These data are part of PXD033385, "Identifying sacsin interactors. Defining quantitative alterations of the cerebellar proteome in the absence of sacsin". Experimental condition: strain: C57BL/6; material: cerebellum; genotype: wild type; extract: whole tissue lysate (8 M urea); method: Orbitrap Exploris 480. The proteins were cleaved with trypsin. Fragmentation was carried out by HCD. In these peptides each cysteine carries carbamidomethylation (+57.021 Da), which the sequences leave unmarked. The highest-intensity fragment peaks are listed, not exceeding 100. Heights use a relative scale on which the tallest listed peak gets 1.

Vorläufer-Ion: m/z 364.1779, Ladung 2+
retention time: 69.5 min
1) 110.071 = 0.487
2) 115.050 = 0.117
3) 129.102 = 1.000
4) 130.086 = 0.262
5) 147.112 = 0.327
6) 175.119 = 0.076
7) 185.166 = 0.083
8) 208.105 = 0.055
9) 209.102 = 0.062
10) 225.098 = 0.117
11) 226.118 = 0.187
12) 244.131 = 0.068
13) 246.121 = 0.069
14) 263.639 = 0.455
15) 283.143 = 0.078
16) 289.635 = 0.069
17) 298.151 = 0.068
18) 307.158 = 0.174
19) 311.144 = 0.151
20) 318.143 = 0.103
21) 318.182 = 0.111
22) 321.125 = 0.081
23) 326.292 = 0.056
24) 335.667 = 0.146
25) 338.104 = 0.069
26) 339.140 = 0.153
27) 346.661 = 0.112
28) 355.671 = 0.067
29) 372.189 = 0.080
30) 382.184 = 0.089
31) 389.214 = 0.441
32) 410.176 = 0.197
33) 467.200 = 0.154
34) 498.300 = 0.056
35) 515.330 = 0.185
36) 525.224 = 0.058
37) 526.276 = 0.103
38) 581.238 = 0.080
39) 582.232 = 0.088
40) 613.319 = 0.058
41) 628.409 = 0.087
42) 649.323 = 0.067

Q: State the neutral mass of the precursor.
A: First m/z − 1.00728, then × 2: 726.341 Da.

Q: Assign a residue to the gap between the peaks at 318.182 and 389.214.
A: The gap equals 71.032 and corresponds to alanine (A), which has a residue mass of 71.037.

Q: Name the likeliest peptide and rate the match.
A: GGSHAGNK 0.99

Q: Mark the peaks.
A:
* 110.071 = imm. H
* 115.050 = b2
* 129.102 = y1-H2O
* 130.086 = y1-NH3
* 147.112 = y1
* 209.102 = int. HA
* 225.098 = b6-H2O++
* 244.131 = y2-NH3
* 263.639 = y5++
* 298.151 = y6-H2O++
* 307.158 = y6++
* 311.144 = a4
* 318.182 = y3
* 321.125 = b4-H2O
* 335.667 = y7++
* 339.140 = b4
* 355.671 = precursor-NH3++
* 372.189 = y4-NH3
* 382.184 = a5
* 389.214 = y4
* 410.176 = b5
* 467.200 = b6
* 526.276 = y5
* 581.238 = b7

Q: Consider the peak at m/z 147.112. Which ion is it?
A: Ion y1 is the peak at m/z 147.112: the last residue (K), charge 1+.

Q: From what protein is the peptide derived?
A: Gamma-enolase (ENO2, P09104, Homo sapiens), residues 155 to 162 (not unique: other genes encoding it, 6).

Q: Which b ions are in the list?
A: b2, b4, b5, b6 and b7.

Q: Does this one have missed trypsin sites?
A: No, none.